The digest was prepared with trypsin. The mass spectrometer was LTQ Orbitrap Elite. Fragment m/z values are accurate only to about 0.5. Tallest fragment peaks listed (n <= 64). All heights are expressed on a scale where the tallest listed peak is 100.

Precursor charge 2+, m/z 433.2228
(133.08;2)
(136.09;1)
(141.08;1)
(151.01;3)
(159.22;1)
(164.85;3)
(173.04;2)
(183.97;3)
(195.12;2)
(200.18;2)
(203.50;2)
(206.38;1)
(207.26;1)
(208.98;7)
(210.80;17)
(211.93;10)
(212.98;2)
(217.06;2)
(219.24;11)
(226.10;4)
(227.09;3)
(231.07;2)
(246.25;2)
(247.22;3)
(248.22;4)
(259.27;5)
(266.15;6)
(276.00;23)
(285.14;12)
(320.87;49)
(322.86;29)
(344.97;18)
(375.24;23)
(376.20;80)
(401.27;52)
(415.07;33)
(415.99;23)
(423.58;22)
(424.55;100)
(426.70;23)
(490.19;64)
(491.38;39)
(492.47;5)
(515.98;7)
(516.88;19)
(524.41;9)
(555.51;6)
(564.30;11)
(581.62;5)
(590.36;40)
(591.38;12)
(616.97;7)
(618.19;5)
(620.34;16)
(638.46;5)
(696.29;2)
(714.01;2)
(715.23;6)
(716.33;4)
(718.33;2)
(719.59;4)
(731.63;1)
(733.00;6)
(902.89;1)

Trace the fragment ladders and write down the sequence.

The precursor m/z of 433.2228 at charge 2+ translates to a neutral mass of 864.431 Da.

Beginning at water plus a proton (19.018), read the y ions from the C-terminus:
y 151.01: +131.99 = a gap of unknown composition
y 376.20: +225.19 = possibly K/Q + P (order not shown)
y 590.36: +214.16 = possibly D + V, or L/I + T (order not shown)
y 718.33: +127.97 = K/Q
Gap between the last y ion and the whole peptide (MH+): 147.11 = possibly F, or M(+15.99)

From a start of one proton (1.007), the b ions read from the N-terminal end:
b2 276.00: +274.99 = possibly F + K/Q, or K/Q + M(+15.99) (order not shown)
b3 375.24: +99.24 = V
b4 490.19: +114.95 = D
b6 715.23: +225.04 = possibly K/Q + P (order not shown)
Last b ion to MH+ minus water: 132.20 = a gap of unknown composition

Combined: [147.11 Da](K/Q)VD[225.04 Da][131.99 Da]. These steps give only the mass of each gap.

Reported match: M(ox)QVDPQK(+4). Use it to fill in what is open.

- M(ox): calculated 147.035, observed 147.11
- PQ: calculated 225.111, observed 225.04
- K(+4): calculated 132.120, observed 131.99
Peptide mass: 864.431 Da (calculated).

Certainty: very strong, 99%
Labelled peaks: 133.08: y1-H2O; 151.01: y1; 246.25: y4^2; 248.22: a2; 259.27: b2-NH3; 276.00: b2; 375.24: b3; 376.20: y3; 424.55: p-H2O^2; 490.19: b4; 590.36: y5; 591.38: y5 M+1; 715.23: b6; 718.33: y6